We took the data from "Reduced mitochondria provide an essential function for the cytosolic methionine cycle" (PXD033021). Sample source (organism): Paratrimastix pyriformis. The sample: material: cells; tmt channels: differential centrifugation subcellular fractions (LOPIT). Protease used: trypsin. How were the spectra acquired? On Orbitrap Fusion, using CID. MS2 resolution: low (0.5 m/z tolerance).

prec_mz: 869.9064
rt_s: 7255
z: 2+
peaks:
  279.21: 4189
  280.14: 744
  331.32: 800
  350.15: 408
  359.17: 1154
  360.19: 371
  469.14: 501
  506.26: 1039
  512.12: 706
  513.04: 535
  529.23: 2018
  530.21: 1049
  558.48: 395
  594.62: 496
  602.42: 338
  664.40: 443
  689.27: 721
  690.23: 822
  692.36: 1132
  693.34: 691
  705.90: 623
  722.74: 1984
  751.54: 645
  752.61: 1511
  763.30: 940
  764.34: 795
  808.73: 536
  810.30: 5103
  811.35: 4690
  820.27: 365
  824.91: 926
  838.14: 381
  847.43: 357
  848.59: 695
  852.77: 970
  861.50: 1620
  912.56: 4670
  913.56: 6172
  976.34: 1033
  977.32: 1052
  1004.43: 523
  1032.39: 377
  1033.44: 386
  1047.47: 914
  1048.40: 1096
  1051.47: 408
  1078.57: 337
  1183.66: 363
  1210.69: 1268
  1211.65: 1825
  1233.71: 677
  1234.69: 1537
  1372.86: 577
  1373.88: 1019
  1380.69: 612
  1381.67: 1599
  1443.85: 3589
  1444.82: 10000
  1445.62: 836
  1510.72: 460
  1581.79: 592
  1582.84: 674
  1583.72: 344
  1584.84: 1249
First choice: [TMT6plex]-EFWATWC[Carbamidomethyl]PPC[Carbamidomethyl]R
Match confidence: favoured, 80%
Other contenders: -
Measured neutral mass: 1737.798 Da
Fragment ions: 529.23 (y4) | 689.27 (y5) | 976.34 (y7) | 1047.47 (y8) | 1380.69 (y10) | 359.17 (b1) | 506.26 (b2) | 692.36 (b3) | 763.30 (b4) | 1210.69 (b7) | 512.12 (y4-NH3) | 847.43 (b5-NH3) | 1032.39 (b6-H2O) | 1033.44 (b6-NH3) | 331.32 (a1) | 664.40 (a3) | 360.19 (b1 isotope)